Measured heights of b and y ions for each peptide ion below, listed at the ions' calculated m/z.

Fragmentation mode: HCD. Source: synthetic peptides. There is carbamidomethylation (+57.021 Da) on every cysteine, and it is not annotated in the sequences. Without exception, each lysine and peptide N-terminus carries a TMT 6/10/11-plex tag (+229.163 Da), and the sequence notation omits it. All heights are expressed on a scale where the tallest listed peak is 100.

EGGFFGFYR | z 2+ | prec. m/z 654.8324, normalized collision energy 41
175.119 92 y1
338.182 15 y2
359.213 30 b1
416.234 11 b2
473.256 42 b3
485.251 5 y3
542.272 13 y4
620.324 89 b4
689.341 10 y5
767.393 38 b5
824.414 100 b6
836.409 4 y6
893.430 6 y7
950.452 49 y8
971.482 16 b7

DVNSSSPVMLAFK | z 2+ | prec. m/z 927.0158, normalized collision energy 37
345.197 100 b1
376.276 70 y1
444.266 34 b2
523.344 61 y2
558.308 37 b3
594.381 52 y3
645.341 24 b4
705.387 2 y11 2+
707.465 25 y4
732.373 27 b5
819.405 40 b6
838.506 22 y5
916.457 3 b7
937.574 3 y6
1015.526 27 b8
1034.627 28 y7
1121.659 9 y8
1146.566 20 b9
1208.691 6 y9
1259.650 12 b10
1295.723 6 y10
1330.687 9 b11
1409.766 6 y11
1477.756 3 b12
1508.834 3 y12

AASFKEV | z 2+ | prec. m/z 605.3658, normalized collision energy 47
301.207 100 b1
372.244 76 b2
459.276 88 b3
482.305 6 b5 2+
604.387 25 y3
606.345 30 b4
751.455 10 y4
838.487 10 y5
909.524 12 y6

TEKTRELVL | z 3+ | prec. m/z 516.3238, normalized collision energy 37
132.102 83 y1
231.170 58 y2
331.218 25 b1
344.254 8 y3
409.263 100 b3 2+
459.787 67 b4 2+
460.260 33 b2
473.297 58 y4
537.837 8 b5 2+
544.355 50 y7 2+
602.359 25 b6 2+
608.877 25 y8 2+
629.398 25 y5
658.901 33 b7 2+
708.435 25 b8 2+
730.446 8 y6

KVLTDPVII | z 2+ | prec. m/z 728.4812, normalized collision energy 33
245.186 6 y2
441.307 3 y4
450.818 3 b4 2+
508.331 100 b5 2+
556.858 22 b6 2+
587.428 1 b1
606.392 80 b7 2+
662.934 32 b8 2+
686.497 1 b2
799.581 1 b3
900.628 1 b4
1015.655 7 b5
1211.776 4 b7

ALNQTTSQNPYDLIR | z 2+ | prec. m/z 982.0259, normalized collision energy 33
175.119 45 y1
288.203 9 y2
301.207 64 b1
401.287 100 y3
414.291 39 b2
516.314 6 y4
528.334 24 b3
656.393 18 b4
757.441 12 b5
776.430 18 y6
858.488 9 b6
890.473 6 y7
945.520 6 b7
1073.579 6 b8
1105.564 6 y9
1187.622 12 b9
1206.611 6 y10
1307.659 6 y11
1549.760 3 y13
1562.765 3 b12

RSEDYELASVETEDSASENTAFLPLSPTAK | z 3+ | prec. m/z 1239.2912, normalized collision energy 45
301.677 3 b3 2+
323.210 4 y4 2+
359.190 23 b4 2+
376.276 55 y1
386.271 13 b1
440.722 3 b5 2+
447.313 39 y2
505.243 36 b6 2+
548.361 22 y3
561.785 21 b7 2+
597.304 25 b8 2+
602.346 11 b3
640.820 21 b9 2+
645.413 100 y4
690.354 5 b10 2+
717.373 73 b4
732.445 53 y5
754.875 18 b11 2+
845.529 9 y6
869.920 4 b13 2+
880.436 6 b5
927.434 14 b14 2+
942.582 44 y7
970.950 8 b15 2+
1009.479 33 b6
1049.984 3 b17 2+
1055.666 5 y8
1122.563 16 b7
1193.600 13 b8
1280.632 9 b9
1379.700 7 b10
1508.743 4 b11

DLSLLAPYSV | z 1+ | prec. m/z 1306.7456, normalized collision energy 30
345.197 30 b1
458.281 8 b2
465.234 6 y4
536.271 3 y5
545.313 8 b3
658.397 20 b4
771.481 48 b5
842.518 100 b6
939.571 2 b7
1102.635 8 b8
1189.667 5 b9

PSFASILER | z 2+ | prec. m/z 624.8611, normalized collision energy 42
175.119 100 y1
304.162 8 y2
414.255 14 b2
417.246 8 y3
530.330 5 y4
561.323 20 b3
617.362 7 y5
632.361 29 b4
688.399 7 y6
719.393 62 b5
832.477 22 b6
835.467 6 y7
922.499 8 y8
945.561 7 b7

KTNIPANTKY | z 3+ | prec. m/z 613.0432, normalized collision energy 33
401.763 100 b3 2+
458.305 100 b4 2+
461.763 27 y6 2+
539.339 9 y2
542.350 18 b6 2+
599.371 9 b7 2+
640.387 9 y3
754.430 18 y4
802.519 18 b3
825.467 9 y5
915.603 18 b4
922.520 73 y6

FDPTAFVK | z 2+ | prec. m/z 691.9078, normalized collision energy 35
376.276 30 y1
377.239 17 b1
475.344 15 y2
492.266 100 b2
589.318 2 b3
622.413 15 y3
690.366 6 b4
693.450 11 y4
761.403 11 b5
794.497 5 y5
891.550 63 y6
908.472 14 b6
1006.577 9 y7
1007.540 9 b7

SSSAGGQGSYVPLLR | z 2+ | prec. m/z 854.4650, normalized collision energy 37
175.119 100 y1
288.203 12 y2
317.202 38 b1
401.287 4 y3
404.234 26 b2
491.266 35 b3
498.340 67 y4
562.303 30 b4
597.408 12 y5
619.325 23 b5
676.346 17 b6
760.472 8 y6
804.405 21 b7
847.504 6 y7
861.426 15 b8
904.525 19 y8
948.458 46 b9
1032.584 7 y9
1089.605 10 y10
1111.522 44 b10
1146.627 26 y11
1210.590 36 b11
1217.664 17 y12
1304.696 15 y13
1307.643 1 b12
1391.728 21 y14
1420.727 4 b13
1533.811 14 b14

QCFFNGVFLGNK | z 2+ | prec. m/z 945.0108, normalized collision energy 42
358.229 100 b1
376.276 58 y1
490.319 16 y2
518.259 82 b2
547.340 60 y3
660.424 27 y4
665.328 46 b3
807.493 23 y5
812.396 22 b4
906.561 4 y6
926.439 23 b5
963.582 8 y7
983.461 35 b6
1077.625 5 y8
1082.529 14 b7
1229.598 5 b8

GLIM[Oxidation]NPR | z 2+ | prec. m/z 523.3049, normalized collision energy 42
175.119 46 y1
272.172 69 y2
287.192 47 b1
386.215 15 y3
400.276 100 b2
513.360 64 b3
660.395 5 b4
774.438 3 b5